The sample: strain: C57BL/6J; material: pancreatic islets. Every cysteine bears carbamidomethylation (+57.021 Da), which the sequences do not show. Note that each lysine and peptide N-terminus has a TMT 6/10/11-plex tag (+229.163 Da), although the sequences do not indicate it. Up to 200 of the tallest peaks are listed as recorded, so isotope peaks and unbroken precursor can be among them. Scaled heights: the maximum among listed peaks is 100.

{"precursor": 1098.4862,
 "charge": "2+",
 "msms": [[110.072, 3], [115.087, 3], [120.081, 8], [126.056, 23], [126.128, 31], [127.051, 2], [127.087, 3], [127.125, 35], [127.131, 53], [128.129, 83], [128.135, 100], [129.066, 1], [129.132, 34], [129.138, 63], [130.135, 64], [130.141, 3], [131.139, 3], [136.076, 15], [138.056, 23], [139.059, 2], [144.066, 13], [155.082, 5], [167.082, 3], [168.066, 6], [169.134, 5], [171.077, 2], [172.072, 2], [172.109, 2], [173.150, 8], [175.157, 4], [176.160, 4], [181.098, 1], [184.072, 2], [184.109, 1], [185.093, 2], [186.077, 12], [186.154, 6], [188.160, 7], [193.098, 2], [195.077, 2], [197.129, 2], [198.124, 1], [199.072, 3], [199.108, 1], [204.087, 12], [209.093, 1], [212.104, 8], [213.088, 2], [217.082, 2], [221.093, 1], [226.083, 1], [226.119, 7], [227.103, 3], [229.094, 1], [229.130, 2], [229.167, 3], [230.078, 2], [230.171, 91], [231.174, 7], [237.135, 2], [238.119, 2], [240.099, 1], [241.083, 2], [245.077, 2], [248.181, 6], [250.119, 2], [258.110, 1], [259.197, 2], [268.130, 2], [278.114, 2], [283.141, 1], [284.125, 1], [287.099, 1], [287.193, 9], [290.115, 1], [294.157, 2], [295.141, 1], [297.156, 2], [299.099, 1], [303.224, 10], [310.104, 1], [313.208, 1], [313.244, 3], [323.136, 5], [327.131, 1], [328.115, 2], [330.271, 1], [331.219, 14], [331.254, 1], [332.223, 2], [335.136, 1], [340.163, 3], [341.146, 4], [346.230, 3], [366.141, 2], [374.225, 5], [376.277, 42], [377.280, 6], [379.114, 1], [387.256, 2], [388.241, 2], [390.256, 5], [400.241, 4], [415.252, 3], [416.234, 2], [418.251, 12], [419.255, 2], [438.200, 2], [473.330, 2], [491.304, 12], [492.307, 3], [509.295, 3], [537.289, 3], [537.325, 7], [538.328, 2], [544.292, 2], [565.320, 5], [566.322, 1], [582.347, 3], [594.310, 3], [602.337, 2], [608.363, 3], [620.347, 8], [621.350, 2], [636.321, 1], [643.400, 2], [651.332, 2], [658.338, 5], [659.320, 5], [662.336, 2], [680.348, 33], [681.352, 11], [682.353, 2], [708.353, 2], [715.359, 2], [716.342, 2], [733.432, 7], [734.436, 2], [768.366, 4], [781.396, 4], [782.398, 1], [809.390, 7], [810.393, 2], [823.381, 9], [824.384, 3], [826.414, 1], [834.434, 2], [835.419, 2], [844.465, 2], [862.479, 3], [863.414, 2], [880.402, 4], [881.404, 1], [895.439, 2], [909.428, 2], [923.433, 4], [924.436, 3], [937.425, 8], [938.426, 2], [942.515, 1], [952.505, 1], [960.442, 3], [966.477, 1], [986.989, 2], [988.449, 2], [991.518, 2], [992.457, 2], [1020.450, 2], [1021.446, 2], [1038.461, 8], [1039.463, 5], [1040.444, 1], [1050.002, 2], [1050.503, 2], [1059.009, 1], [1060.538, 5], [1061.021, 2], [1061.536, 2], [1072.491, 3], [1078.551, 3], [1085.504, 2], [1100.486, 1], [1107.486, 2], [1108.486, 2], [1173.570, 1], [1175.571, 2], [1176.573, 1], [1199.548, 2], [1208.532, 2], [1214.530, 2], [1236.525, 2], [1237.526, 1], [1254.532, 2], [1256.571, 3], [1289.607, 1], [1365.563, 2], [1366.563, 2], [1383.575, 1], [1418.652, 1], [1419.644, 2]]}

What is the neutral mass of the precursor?
2194.958 Da, from (m/z − 1.00728) × 2.

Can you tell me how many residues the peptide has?
Residue count: 14.

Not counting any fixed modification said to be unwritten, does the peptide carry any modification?
Yes, as follows: phosphorylation on S8.

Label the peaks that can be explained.
376.277 y1+ +K, 491.304 y2+ +D, 620.347 y3+ +E, 733.432 y4+ +L, 862.479 y5+ +E, 991.518 y6+ +E, 331.219 b1+ +T, 418.251 b2+ +S, 565.320 b3+ +F, 680.348 b4+ +D, 809.390 b5+ +E, 923.433 b6+ +N, 1038.461 b7+ +D, 602.337 y3-H2O+, 844.465 y5-H2O+, 1060.538 y7-H3PO4+, 1175.571 y8-H3PO4+, 1289.607 y9-H3PO4+, 1418.652 y10-H3PO4+, 400.241 b2-H2O+, 662.336 b4-H2O+, 1020.450 b7-H2O+, 1107.486 b8-H3PO4+, 1236.525 b9-H3PO4+, 1365.563 b10-H3PO4+, 303.224 a1+, 390.256 a2+, 537.325 a3+, 781.396 a5+, 895.439 a6+, 120.081 immonium F, 230.171 whole tag, 126.128 reporter, 127.125 reporter, 127.131 reporter, 128.129 reporter, 128.135 reporter, 129.132 reporter, 129.138 reporter, 130.135 reporter, 130.141 reporter, 131.139 reporter, 231.174 whole tag iso1, 332.223 b1+ iso1, 377.280 y1+ iso1, 419.255 b2+ iso1, 492.307 y2+ iso1, 538.328 a3+ iso1, 566.322 b3+ iso1, 621.350 y3+ iso1, 681.352 b4+ iso1, 682.353 b4+ iso2, 734.436 y4+ iso1, 782.398 a5+ iso1, 810.393 b5+ iso1, 924.436 b6+ iso1, 1021.446 b7-H2O+ iso1, 1039.463 b7+ iso1, 1061.536 y7-H3PO4+ iso1, 1108.486 b8-H3PO4+ iso1, 1176.573 y8-H3PO4+ iso1, 1237.526 b9-H3PO4+ iso1, 1366.563 b10-H3PO4+ iso1, 1419.644 y10-H3PO4+ iso1

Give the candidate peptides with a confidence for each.
TSFDENDS[Phospho]EELEDK
Probability correct: 0.99
Close rivals: -

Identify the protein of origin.
Eukaryotic translation initiation factor 5B (Eif5b, Q05D44), residues 107 to 120.